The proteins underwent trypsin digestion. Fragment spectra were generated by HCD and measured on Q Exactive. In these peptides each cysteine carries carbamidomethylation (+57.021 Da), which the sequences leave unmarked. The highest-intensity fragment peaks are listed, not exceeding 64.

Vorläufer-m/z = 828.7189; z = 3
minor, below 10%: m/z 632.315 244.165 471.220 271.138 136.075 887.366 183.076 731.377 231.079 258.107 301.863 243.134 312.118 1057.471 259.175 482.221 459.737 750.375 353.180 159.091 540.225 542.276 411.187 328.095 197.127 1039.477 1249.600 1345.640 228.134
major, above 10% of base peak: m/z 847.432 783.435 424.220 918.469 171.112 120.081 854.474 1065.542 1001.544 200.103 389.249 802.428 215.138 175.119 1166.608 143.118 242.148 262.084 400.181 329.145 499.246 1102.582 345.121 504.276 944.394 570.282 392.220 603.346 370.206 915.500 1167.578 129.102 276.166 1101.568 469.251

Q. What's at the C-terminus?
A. Arginine [R].

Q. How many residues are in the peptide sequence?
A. Residues: 23.

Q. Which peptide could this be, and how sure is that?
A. VAAQEASDDGLNM[Oxidation]TFAPM[Oxidation]VDITR
Certainty: 0.99

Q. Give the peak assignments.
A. imm. F = 120.08 | a(2) = 143.12 | b(2) = 171.11 | y(1) = 175.12 | internal IT-H2O = 197.13 | internal AQ = 200.10 | internal IT = 215.14 | internal LN = 228.13 | b(3) = 242.15 | internal QE = 258.11 | internal NM[Oxidation] = 262.08 | internal AAQ = 271.14 | y(2) = 276.17 | internal AQE = 329.15 | b(4)-NH3 = 353.18 | b(4) = 370.21 | y(3) = 389.25 | y(7)-CH4SO++ = 392.22 | internal AAQE = 400.18 | y(7)++ = 424.22 | y(8)++ = 459.74 | b(5)-NH3 = 482.22 | b(5) = 499.25 | y(4) = 504.28 | b(6) = 570.28 | y(5) = 603.35 | y(6) = 750.38 | y(7)-CH4SO = 783.44 | y(7) = 847.43 | y(8)-CH4SO = 854.47 | b(9) = 887.37 | y(8) = 918.47 | b(10) = 944.39 | y(9)-CH4SO = 1001.54 | b(11)-H2O = 1039.48 | b(11) = 1057.47 | y(9) = 1065.54 | y(10)-CH4SO = 1102.58

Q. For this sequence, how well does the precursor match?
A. With a calculated m/z of 828.7176, the error comes to +1.6 ppm.

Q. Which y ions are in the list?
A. y1, y2, y3, y4, y5, y6, y7, y8 and y9.

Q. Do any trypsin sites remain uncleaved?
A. No missed cleavages.

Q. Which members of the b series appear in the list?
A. b2, b3, b4, b5, b6, b9, b10 and b11.